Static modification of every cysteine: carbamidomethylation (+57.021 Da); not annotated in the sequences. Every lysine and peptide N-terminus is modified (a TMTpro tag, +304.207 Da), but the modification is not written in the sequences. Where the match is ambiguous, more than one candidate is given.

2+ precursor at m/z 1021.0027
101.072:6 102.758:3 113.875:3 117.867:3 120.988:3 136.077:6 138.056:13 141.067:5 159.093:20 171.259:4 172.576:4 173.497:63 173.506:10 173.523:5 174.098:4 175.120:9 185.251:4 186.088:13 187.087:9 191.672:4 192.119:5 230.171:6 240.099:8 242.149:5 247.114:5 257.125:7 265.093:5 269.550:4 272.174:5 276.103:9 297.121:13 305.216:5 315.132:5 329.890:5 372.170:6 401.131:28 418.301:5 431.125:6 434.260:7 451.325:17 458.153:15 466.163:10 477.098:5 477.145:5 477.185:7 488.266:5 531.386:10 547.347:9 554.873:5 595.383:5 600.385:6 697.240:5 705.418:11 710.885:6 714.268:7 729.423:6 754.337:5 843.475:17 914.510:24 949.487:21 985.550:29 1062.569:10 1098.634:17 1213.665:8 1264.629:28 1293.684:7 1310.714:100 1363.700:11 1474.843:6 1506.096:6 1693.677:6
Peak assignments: {"466.16": "y4", "418.30": "b1 +L", "547.35": "b2 +E", "705.42": "b4 +GT", "949.49": "b6 +ED", "1062.57": "b7 +L", "1264.63": "b9 +SD", "1363.70": "b10 +V", "101.07": "imm(Q)", "305.22": "cleaved tag"}
First choice: LEGTEDLSDVLVM[Oxidation]QGD
Confidence in the match: probable, 90%
Modified residues: oxidation on M13
Calculated monoisotopic mass: 2039.9894 Da
Explained intensity: 15%
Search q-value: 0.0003
Protein: Condensin complex subunit 2 (Ncaph, Q8C156)
Protein's organism: Mus musculus

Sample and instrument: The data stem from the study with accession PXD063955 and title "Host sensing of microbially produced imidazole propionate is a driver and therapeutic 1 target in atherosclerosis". Material from Mus musculus was analysed. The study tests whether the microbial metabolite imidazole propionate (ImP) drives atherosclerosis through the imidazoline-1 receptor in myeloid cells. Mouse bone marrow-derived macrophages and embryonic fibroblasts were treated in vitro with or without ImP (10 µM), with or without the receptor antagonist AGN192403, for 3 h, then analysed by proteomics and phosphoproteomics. Proteolysis: trypsin. MS/MS on Orbitrap Fusion, fragmentation by HCD.